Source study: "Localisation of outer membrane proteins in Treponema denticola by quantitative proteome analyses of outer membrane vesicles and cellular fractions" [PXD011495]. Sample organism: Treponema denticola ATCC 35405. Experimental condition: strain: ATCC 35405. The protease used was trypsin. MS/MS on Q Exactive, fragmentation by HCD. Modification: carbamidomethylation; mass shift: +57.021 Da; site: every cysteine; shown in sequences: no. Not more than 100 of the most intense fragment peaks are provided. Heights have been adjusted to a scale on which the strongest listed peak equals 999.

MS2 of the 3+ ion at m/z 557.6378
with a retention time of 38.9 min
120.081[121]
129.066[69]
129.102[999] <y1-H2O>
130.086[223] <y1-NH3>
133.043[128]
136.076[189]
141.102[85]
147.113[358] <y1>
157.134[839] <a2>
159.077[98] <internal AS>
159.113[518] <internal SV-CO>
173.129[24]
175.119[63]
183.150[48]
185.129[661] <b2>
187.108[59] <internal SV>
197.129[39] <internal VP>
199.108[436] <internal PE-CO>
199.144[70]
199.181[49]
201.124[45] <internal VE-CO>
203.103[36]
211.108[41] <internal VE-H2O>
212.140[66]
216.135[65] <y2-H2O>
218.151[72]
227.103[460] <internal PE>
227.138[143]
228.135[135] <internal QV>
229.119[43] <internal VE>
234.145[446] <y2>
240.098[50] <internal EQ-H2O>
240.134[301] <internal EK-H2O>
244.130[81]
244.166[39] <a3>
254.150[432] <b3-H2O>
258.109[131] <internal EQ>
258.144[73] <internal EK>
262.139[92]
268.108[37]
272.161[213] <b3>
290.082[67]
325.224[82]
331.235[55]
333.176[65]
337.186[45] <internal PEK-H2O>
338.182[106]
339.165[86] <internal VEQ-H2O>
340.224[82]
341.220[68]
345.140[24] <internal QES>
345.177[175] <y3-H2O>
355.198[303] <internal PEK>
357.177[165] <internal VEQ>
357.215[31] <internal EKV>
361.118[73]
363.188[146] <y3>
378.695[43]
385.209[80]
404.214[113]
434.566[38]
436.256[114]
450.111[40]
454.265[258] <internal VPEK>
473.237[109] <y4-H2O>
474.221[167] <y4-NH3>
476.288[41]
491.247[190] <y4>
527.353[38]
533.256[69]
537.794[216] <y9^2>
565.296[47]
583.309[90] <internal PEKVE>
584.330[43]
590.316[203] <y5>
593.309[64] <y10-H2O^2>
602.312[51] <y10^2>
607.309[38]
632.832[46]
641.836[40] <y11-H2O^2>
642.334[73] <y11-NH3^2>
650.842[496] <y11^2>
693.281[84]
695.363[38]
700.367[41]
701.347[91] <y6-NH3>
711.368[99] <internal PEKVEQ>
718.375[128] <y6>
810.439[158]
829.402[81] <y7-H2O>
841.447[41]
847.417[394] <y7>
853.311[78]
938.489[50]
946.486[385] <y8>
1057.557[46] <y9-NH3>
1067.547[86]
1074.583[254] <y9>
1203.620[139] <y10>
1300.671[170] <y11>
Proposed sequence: IASVPEKVEQVQESK, probability 0.99
Chemical formula: C72H123N19O26 | Calculated mass: 1669.8887 Da | Precursor error: +1.7 ppm | Cleavages seen: 13 of 14 | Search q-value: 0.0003 | Protein: LysM domain protein (TDE_2281, Q73KD7) | Neutral mass: 1669.892 Da | Residues whose order the peaks leave open: I1-A2